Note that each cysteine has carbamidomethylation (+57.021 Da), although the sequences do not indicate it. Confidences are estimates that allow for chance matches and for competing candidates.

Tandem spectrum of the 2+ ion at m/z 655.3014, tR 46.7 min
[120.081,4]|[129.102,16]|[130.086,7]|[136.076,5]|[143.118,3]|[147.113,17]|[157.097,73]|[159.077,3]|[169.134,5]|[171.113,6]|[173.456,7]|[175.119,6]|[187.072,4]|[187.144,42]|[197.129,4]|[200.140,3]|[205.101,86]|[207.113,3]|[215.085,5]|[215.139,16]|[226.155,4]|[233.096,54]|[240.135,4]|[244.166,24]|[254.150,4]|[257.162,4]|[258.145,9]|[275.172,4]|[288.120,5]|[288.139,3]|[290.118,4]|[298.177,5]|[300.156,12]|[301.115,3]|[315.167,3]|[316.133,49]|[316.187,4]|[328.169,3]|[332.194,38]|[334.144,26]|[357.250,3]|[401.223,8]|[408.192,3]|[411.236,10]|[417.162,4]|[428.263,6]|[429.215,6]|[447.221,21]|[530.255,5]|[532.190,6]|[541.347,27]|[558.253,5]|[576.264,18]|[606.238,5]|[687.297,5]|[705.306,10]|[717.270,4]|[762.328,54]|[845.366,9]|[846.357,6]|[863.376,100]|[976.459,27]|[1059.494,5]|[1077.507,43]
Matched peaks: 863.38 -> b8, 205.10 -> a2, 762.33 -> y7, 233.10 -> b2, 316.13 -> b3-H2O, 1077.51 -> y10, 187.14 -> internal-TI-CO, 332.19 -> y3, 976.46 -> y9, 334.14 -> b3, 576.26 -> y5, 147.11 -> y1, 129.10 -> y1-H2O, 215.14 -> internal-TI, 705.31 -> y6, 845.37 -> b8-H2O, 258.15 -> y2-NH3, 130.09 -> y1-NH3, 429.22 -> b4-H2O, 846.36 -> y8-NH3, 288.12 -> internal-TGE, 558.25 -> y5-H2O, 215.09 -> b2-H2O, 298.18 -> internal-TIT-H2O, 687.30 -> y6-H2O, 1059.49 -> y10-H2O, 316.19 -> internal-TIT, 197.13 -> internal-TI-H2O, 187.07 -> internal-GE, 275.17 -> y2, 257.16 -> y2-H2O, 417.16 -> internal-TGEE, 301.12 -> internal-DGQ, 159.08 -> internal-TG, 315.17 -> y3-NH3
Plausible peptides: {"TMTITGEEDGQK": "firm"}
Modifications: none
Molecular formula: C52H88N14O23S
Error: +1.1 ppm
Backbone bonds with an ion: 9 of 11
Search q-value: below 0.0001
Source protein: MORN repeat protein (HMPREF0397_1172, D5RD87)
Position in protein: 196-207
Organism: Fusobacterium nucleatum
Precursor neutral mass: 1308.588 Da
Order not fixed by the main ion series: T1-M2, I4-T5

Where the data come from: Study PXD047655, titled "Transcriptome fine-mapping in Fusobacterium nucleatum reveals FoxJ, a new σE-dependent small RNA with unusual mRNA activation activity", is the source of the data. This sample is of Fusobacterium nucleatum subsp. nucleatum ATCC 23726 origin. The sample: strain: ATCC 23726; material: cells; genome: NZ_CP028109.1. Digestion protease: trypsin. MS/MS on Orbitrap Fusion, fragmentation by HCD.